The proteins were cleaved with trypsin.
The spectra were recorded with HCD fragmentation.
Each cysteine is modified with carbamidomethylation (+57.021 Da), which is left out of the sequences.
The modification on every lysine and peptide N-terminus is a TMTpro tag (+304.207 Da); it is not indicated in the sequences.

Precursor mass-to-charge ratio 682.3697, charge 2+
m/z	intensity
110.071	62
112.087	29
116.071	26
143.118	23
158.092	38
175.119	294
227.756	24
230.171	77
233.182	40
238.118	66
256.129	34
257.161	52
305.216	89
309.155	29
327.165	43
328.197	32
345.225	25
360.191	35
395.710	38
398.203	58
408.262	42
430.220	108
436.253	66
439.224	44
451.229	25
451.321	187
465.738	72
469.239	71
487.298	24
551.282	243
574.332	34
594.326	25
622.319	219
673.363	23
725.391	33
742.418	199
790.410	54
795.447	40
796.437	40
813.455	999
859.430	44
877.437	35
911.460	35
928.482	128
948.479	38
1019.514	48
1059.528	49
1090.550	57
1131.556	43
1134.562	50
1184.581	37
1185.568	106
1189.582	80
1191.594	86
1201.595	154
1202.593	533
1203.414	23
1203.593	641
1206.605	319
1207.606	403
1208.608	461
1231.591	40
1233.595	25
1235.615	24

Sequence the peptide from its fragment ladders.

Precursor m/z = 682.3697, charge = 2+, neutral mass = 1362.725 Da.

Stepping through the y ions from the C-terminus, beginning from water plus a proton (19.018):
y1 175.119: +156.101 = R
y3 345.225: +170.106 = a gap (could be A + V, or G + L/I, in either order)
y5 487.298: +142.073 = possibly A + A
y6 574.332: +87.034 = S
y8 742.418: +168.086 = a gap (could be A + P, in either order)
y9 813.455: +71.037 = A
y10 928.482: +115.027 = D
MH+ - last y ion: 435.25 = M with the terminal +304.21

b series read N-terminus first; origin at a proton (1.007):
b1 436.253: +435.246 = M with the terminal +304.21
b2 551.282: +115.029 = D
b3 622.319: +71.037 = A
b5 790.410: +168.091 = a gap (could be A + P, in either order)
b6 877.437: +87.027 = S
b7 948.479: +71.042 = A
b8 1019.514: +71.035 = A
b9 1090.550: +71.036 = A
Last b ion to whole peptide (MH+, less water): 255.17 = a gap (could be R + V, in either order)

Across the two ladders, b 1090.550 to the complement of y 175.119: 99.07 = V

Reading, N- to C-terminus: MDA[168.091 Da]SAAAVR (unresolved stretches are given as masses).

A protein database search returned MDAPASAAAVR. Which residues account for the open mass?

- PA: calculated 168.090, observed 168.091
The whole peptide comes to 1362.725 Da, against 1362.725 measured.

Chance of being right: 99%
Assigned peaks: {"imm(R-NH3)": 112.09, "y1-NH3": 158.09, "y1": 175.12, "int PAS-H2O": 238.12, "int PAS": 256.13, "y2-NH3": 257.16, "whole tag": 305.22, "int APAS": 327.17, "y3-NH3": 328.20, "y3": 345.23, "int PASAA": 398.20, "a1": 408.26, "b1": 436.25, "int PASAAA": 469.24, "y5": 487.30, "b2": 551.28, "y6": 574.33, "a3": 594.33, "b3": 622.32, "precursor-H2O^2": 673.36, "y8-NH3": 725.39, "y8": 742.42, "b5": 790.41, "y9-H2O": 795.45, "y9-NH3": 796.44, "y9": 813.46, "b6-H2O": 859.43, "b6": 877.44, "y10-NH3": 911.46, "y10": 928.48, "b7": 948.48, "b8": 1019.51, "b9": 1090.55}